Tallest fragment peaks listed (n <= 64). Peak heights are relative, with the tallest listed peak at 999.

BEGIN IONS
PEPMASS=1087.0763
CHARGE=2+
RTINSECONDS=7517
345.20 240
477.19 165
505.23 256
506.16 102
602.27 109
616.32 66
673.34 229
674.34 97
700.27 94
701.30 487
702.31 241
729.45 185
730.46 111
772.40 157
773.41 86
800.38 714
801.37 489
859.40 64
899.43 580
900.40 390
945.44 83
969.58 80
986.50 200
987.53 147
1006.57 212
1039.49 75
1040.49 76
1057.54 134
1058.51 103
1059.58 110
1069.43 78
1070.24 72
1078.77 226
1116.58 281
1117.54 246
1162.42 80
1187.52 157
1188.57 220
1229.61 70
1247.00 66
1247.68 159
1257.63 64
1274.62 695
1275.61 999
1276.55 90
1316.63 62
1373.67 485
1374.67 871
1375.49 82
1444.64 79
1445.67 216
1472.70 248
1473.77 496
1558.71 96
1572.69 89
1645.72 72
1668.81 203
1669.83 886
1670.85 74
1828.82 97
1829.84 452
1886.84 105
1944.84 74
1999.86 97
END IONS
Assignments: y5+ at 616.32; y6+ +L at 729.45; y8+ +SE at 945.44; y9+ +N at 1059.58; y10+ +G at 1116.58; y11+ +A at 1187.52; y12+ +S at 1274.62; y13+ +V at 1373.67; y14+ +V at 1472.70; y16+ +PV at 1668.81; y17+ +C(cam) at 1828.82; b1+ +(tmt)-D at 345.20; b2+ +C(cam) at 505.23; b3+ +P at 602.27; b4+ +V at 701.30; b5+ +V at 800.38; b6+ +V at 899.43; b7+ +S at 986.50; b8+ +A at 1057.54; b12+ at 1444.64; y12-NH3+ at 1257.63; b8-H2O+ at 1039.49; b8-NH3+ at 1040.49; a2+ at 477.19; a4+ at 673.34; a5+ at 772.40; b2+ isotope at 506.16; b4+ isotope at 702.31; y6+ isotope at 730.46; b6+ isotope at 900.40; b7+ isotope at 987.53; b8+ isotope at 1058.51; y10+ isotope at 1117.54
Sequence: (tmt)-DC(cam)PVVVSAGNSELSLQLR
Match confidence: 99%
Formula: C89[13C]4H158N25[15N]O31S
Monoisotopic mass: 2172.1412 Da
Mass error: -1.4 ppm
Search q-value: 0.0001
Taxon: Homo sapiens
Order taken from the database: S11-E12, S14-R18

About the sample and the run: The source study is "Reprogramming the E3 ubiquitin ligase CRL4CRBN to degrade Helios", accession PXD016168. The sample originates from Homo sapiens. Protein digestion was performed with trypsin. The peptide ions were fragmented by CID; the mass spectrometer was Orbitrap Fusion Lumos. The fragment scans are low resolution (about ±0.5 m/z).